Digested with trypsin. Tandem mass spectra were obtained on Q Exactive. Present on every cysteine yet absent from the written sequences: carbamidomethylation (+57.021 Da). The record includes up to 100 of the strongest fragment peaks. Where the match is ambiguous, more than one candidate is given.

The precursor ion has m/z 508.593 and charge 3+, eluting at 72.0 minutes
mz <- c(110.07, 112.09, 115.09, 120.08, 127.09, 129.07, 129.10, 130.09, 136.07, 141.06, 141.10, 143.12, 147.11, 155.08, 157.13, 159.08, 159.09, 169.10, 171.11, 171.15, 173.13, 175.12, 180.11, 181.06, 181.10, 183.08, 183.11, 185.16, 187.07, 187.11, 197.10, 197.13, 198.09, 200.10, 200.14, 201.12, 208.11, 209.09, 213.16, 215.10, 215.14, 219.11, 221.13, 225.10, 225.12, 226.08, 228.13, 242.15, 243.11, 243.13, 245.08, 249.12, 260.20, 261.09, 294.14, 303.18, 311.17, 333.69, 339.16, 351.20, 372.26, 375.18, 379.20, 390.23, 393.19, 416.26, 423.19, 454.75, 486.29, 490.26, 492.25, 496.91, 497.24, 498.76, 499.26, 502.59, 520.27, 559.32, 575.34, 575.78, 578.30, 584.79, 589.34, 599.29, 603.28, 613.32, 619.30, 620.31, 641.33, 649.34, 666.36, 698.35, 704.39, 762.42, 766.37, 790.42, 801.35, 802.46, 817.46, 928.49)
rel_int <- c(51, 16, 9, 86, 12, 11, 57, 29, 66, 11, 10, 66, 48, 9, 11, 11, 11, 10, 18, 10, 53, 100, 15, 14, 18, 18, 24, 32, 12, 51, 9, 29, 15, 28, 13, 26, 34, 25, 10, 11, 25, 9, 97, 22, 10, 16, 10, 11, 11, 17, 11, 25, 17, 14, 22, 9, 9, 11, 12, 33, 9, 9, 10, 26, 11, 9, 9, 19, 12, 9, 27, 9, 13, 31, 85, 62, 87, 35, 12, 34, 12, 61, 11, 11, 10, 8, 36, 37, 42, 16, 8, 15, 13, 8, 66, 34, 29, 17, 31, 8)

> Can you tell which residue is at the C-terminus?
The residue is arginine (R).

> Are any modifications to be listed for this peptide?
None to report.

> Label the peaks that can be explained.
112.09 Imm-R-NH3, 136.07 Imm-Y, 175.12 y1, 225.10 b2-H2O, 226.08 b2-NH3, 243.11 b2, 333.69 y5²⁺, 339.16 b3-NH3, 390.23 y6²⁺, 454.75 y7²⁺, 492.25 int. ATYR, 502.59 p-H2O³⁺, 520.27 y8²⁺, 575.78 y9-H2O²⁺, 578.30 y4-NH3, 584.79 y9²⁺, 641.33 y10²⁺, 649.34 y5-NH3, 666.36 y5, 698.35 y11²⁺, 762.42 y6-NH3

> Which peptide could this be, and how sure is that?
QNLEMEIATYRR (99%)

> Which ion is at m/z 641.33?
The peak at m/z 641.33 is y10²⁺: the last 10 residues (LEMEIATYRR), charge 2+.

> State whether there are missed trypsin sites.
No cut occurred after R11, so the count is 1.